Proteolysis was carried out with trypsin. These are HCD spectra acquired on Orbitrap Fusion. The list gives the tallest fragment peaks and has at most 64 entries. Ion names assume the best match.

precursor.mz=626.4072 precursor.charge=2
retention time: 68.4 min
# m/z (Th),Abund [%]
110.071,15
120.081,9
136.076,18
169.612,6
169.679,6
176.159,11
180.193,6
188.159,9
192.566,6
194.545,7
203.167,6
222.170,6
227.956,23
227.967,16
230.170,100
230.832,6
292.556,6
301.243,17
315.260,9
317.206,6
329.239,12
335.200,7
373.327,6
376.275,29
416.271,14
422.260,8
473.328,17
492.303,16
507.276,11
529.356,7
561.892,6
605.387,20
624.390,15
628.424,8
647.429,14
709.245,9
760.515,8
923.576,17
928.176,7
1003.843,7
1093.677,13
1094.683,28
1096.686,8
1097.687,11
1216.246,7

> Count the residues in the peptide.
A total of 7 residues.

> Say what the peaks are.
y(1) = 376.275, y(4) = 647.429, y(5) = 760.515, y(6) = 923.576, b(1) = 329.239, b(2) = 492.303, b(3) = 605.387, a(1) = 301.243, immonium Y = 136.076, tag ion = 230.170

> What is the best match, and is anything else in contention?
(tmt)-VYLLSAK(tmt) - 90%